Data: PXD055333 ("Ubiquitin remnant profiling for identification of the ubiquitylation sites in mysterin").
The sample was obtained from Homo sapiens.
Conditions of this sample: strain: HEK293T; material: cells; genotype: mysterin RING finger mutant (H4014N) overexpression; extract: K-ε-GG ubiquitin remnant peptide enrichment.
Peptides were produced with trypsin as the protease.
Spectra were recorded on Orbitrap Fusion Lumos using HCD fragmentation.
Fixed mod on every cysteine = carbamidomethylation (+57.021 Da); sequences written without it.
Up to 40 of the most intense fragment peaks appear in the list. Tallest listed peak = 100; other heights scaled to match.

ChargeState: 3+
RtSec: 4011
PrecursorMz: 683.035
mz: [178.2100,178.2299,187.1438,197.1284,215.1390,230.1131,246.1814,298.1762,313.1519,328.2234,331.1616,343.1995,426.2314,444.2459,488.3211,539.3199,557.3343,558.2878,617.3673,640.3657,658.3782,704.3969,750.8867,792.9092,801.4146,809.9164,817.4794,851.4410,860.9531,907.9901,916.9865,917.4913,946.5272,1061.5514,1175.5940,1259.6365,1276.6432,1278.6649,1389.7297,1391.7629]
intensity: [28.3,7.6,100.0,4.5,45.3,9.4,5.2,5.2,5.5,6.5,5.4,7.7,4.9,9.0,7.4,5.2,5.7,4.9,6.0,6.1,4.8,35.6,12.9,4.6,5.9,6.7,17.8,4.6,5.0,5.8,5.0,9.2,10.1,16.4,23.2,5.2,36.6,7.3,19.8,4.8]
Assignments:
- y2+, 246.1814
- y3+, 488.3211
- y4+, 617.3673
- y5+, 704.3969
- y6+, 817.4794
- y7+, 946.5272
- y8+, 1061.5514
- y9+, 1175.5940
- y10+, 1276.6432
- y11+, 1389.7297
- y13++, 809.9164
- y15++, 916.9865
- b2+, 215.1390
- b3+, 328.2234
- b6+, 658.3782
- y12-NH3++, 750.8867
- y13-NH3++, 801.4146
- y14-H2O++, 851.4410
- y15-H2O++, 907.9901
- b2-H2O+, 197.1284
- b6-H2O+, 640.3657
- a2+, 187.1438
- int(TQ), 230.1131
- int(TTQ-H2O), 313.1519
- int(TTQ), 331.1616
- int(TQL), 343.1995
- int(LTTQ), 444.2459
- int(SEK[GG]V), 558.2878
- y15++ isotope, 917.4913
Candidate: TILTTQLTNDELSEK[GG]VK
Certainty: secure
PTMs: a diglycine remnant of ubiquitin on K15
Chemical formula: C87H151N23O33
Calculated monoisotopic mass: 2046.0845 Da
Matched intensity: 84%
Bonds covered: 13 of 16
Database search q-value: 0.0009
Organism: Homo sapiens
Observed mass: 2046.083 Da
Cleavage: one end was not made by the enzyme
Residues whose order the peaks leave open: T1-I2, T5-Q6, V16-K17